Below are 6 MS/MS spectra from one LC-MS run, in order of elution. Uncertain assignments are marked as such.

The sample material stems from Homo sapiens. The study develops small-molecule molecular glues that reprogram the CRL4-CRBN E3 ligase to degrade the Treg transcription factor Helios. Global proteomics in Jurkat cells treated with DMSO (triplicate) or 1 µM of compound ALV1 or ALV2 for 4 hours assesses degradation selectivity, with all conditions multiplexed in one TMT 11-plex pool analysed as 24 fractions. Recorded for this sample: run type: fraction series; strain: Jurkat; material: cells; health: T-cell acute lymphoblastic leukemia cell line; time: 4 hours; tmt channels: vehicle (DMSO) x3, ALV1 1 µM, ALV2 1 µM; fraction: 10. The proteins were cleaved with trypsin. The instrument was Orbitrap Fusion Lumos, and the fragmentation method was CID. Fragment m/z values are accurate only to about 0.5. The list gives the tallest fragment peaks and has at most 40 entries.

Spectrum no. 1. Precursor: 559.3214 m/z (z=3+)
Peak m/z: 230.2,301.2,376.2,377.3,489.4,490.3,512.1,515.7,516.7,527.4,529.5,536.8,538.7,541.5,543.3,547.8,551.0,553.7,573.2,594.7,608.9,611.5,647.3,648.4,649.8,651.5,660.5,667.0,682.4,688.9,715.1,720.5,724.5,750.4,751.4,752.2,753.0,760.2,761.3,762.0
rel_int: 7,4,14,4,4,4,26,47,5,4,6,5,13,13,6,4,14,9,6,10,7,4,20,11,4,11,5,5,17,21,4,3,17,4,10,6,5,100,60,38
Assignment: no peptide assigned

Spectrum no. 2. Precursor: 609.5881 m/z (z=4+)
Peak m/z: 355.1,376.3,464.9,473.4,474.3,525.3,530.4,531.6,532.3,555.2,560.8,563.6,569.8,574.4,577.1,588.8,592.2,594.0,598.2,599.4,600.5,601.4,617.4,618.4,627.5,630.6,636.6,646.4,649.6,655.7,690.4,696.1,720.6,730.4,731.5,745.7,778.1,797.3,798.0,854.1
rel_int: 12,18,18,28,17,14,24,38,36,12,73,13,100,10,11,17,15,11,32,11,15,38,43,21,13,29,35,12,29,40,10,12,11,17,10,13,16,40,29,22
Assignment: (+229.16)-TLSQDTAVTHGDHLLSGPK(+229.16)
Certainty: 95%
Mass error: +0.5 ppm; Species: Homo sapiens
Fragment ions:
376.3 y1
473.4 y2
530.4 y3
577.1 y9++
617.4 y4
618.4 y4 iso1
696.1 y11++
730.4 y5
731.5 y5 iso1
745.7 y12++
797.3 b13++

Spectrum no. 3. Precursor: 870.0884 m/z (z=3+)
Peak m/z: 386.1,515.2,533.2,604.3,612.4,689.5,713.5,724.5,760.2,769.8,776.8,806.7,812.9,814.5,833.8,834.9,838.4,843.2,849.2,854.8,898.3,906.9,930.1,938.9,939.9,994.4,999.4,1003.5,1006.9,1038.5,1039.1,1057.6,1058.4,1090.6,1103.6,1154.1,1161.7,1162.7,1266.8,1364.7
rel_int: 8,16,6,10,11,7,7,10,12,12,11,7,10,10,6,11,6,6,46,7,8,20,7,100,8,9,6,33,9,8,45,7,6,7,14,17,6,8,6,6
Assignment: unknown

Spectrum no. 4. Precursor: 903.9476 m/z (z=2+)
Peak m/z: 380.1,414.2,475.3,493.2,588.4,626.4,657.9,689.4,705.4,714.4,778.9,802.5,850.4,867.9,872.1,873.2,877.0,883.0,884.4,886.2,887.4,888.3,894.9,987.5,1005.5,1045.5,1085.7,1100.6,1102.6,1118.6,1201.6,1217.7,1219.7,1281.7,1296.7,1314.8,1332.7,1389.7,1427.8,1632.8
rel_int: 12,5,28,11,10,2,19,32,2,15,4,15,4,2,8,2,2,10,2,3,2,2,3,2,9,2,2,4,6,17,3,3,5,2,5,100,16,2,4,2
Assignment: no peptide assigned

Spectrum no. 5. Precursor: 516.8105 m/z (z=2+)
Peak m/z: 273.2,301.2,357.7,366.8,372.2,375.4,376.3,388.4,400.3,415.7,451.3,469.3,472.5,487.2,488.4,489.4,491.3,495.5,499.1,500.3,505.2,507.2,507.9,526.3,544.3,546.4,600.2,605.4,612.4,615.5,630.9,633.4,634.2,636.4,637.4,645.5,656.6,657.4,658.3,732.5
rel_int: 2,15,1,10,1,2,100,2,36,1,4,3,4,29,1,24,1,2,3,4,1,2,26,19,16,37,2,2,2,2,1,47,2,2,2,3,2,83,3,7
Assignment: unknown

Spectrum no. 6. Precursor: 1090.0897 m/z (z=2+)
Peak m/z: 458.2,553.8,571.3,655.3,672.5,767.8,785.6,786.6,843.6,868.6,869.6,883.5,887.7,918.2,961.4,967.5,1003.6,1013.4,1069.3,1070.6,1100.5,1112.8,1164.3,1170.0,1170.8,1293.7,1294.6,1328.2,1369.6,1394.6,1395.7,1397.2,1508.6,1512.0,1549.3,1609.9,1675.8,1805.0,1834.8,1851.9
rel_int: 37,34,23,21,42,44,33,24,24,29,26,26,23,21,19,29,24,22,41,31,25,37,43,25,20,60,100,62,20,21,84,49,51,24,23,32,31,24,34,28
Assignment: (+229.16)-VELTITPDFQWDEK(+229.16)
Certainty: 70%
Fragment ions:
458.2 b2
571.3 b3
672.5 b4
785.6 b5
868.6 b6-H2O
1293.7 y8
1394.6 y9